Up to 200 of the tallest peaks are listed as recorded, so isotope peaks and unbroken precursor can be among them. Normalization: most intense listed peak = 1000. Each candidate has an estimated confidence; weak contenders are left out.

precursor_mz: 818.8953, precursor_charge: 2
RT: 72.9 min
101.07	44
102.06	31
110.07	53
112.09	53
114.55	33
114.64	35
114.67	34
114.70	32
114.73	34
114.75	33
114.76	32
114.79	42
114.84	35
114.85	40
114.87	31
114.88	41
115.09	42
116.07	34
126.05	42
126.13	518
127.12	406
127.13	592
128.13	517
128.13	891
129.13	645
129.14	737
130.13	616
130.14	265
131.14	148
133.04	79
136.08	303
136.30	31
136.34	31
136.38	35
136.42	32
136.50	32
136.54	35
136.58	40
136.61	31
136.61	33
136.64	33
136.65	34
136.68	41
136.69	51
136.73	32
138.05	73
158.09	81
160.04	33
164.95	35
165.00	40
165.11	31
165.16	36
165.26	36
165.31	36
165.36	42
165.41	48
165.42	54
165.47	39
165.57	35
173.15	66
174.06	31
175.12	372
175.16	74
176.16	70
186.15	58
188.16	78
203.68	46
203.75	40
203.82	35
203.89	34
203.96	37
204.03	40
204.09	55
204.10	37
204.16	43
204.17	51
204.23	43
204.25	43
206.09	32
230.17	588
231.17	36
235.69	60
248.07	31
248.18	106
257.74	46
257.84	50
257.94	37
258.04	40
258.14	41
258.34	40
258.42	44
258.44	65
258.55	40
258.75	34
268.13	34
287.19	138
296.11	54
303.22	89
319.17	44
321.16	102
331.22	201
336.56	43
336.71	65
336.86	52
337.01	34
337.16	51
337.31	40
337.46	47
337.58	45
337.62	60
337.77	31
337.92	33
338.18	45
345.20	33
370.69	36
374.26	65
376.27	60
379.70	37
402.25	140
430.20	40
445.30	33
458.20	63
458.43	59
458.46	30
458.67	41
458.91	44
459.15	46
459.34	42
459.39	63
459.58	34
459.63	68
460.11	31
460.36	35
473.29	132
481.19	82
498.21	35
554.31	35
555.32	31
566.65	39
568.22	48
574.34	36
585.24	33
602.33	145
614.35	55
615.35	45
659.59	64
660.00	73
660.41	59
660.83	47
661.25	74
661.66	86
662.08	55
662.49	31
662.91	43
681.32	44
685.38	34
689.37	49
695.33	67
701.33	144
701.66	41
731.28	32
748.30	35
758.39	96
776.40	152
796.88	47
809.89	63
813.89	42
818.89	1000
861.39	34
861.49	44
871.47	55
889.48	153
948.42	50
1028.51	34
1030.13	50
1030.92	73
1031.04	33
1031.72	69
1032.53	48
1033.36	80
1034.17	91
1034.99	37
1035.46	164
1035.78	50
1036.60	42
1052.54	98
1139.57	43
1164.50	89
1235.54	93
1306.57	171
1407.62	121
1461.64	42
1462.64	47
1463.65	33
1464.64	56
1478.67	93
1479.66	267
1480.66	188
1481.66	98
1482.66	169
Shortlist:
1) [+229.1629]-TAAESSLYSC[+57.0215]YR	very strong
Modified residues: a TMT 6/10/11-plex tag on the N-terminus and carbamidomethylation on C10 | Calculated mass: 1635.7766 Da | Precursor error: -0.3 ppm | Bond coverage: 11 of 11 | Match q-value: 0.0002 | Protein: Ganglioside-induced differentiation-associated protein 2 (Gdap2, Q9DBL2) | Location: 139-150 | Organism: Mus musculus | Residues the ladder does not order: none
Annotated peaks: {"175.12": "y1", "338.18": "y2", "498.21": "y3", "585.24": "y4", "748.30": "y5", "861.39": "y6", "948.42": "y7", "1035.46": "y8", "1164.50": "y9", "1235.54": "y10", "1306.57": "y11", "331.22": "b1", "402.25": "b2", "473.29": "b3", "602.33": "b4", "689.37": "b5", "776.40": "b6", "889.48": "b7", "1052.54": "b8", "1139.57": "b9", "158.09": "y1-NH3", "321.16": "y2-NH3", "481.19": "y3-NH3", "568.22": "y4-NH3", "731.28": "y5-NH3", "758.39": "b6-H2O", "871.47": "b7-H2O", "303.22": "a1", "374.26": "a2", "445.30": "a3", "574.34": "a4", "861.49": "a7", "809.89": "precursor-H2O++", "818.89": "precursor++", "102.06": "Imm-E", "112.09": "Imm-R-NH3", "133.04": "Imm-C(cam)", "136.08": "Imm-Y", "230.17": "whole tag", "126.13": "tag reporter", "127.12": "tag reporter", "127.13": "tag reporter", "128.13": "tag reporter", "128.13": "tag reporter", "129.13": "tag reporter", "129.14": "tag reporter", "130.13": "tag reporter", "130.14": "tag reporter", "131.14": "tag reporter", "231.17": "whole tag 13C"}

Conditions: Sample organism: Mus musculus. Recorded for this sample: material: primary lung fibroblasts; tmt channels: control, hypoosmotic, hyperosmotic, low temperature, high temperature (duplicates) mixed in one run. Proteins were proteolysed with trypsin. The peptide ions were fragmented by HCD; the mass spectrometer was Q Exactive.